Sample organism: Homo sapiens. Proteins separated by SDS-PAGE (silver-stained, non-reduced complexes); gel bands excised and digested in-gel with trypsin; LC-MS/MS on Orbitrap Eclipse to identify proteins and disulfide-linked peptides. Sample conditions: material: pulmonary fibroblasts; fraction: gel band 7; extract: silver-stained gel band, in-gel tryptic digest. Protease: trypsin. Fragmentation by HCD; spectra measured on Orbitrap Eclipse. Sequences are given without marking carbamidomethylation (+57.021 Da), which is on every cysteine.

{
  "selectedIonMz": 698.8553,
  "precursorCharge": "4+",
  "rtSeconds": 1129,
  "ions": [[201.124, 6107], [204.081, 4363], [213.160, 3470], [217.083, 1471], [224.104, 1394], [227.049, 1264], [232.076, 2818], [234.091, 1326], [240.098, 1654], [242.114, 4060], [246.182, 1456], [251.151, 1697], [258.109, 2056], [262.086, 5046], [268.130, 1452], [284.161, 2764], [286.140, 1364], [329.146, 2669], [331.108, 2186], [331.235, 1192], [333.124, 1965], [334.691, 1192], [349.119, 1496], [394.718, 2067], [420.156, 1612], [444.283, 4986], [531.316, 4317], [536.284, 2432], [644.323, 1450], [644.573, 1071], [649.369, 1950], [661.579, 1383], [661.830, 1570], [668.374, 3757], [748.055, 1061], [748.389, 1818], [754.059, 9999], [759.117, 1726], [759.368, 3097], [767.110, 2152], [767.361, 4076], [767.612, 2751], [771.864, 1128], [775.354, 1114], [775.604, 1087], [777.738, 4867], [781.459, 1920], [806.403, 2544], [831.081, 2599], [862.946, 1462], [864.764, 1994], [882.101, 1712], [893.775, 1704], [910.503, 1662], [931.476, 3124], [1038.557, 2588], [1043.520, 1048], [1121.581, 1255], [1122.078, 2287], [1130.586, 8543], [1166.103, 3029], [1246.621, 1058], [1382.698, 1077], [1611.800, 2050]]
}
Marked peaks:
mz,ion
246.182,y2 +VK
444.283,y4 +PT
531.316,y5 +S
668.374,y6 +H
334.691,y6^2+
781.459,y7 +L
910.503,y8 +E
1038.557,y9 +Q
1382.698,y12 +NTE
1611.800,y14 +TQ
806.403,y14^2+
862.946,y15^2+ +I
931.476,y16^2+ +H
1130.586,y20^2+
754.059,y20^3+
1166.103,y21^2+ +A
777.738,y21^3+
831.081,y22^3+ +C
864.764,y23^3+ +T
893.775,y24^3+ +S
201.124,b2 +IS
1121.581,y20-18^2+
1122.078,y20-17^2+
284.161,b3-18
204.081,int. CA-28
232.076,int. CA
234.091,int. TC-28
240.098,int. EQ-18
251.151,int. LH
258.109,int. EQ
262.086,int. TC
268.130,int. PST-18
286.140,int. PST
331.108,int. STC-18
333.124,int. TCA
349.119,int. STC
420.156,int. STCA
536.284,int. PSTLH
649.369,int. PSTLHI
Peptide candidates:
1. ISTCAPSTLHITQNTEQELHSPTVK (almost certain, 99%)
Elemental formula: C118H194N34O42S
Precursor error: +3.9 ppm
Share of listed intensity explained: 70%
Cleavages seen: 16 of 24
Precursor neutral mass: 2791.392 Da
Residues whose order the peaks leave open: P6-L9, T12-Q13, N14-E16, P22-T23, V24-K25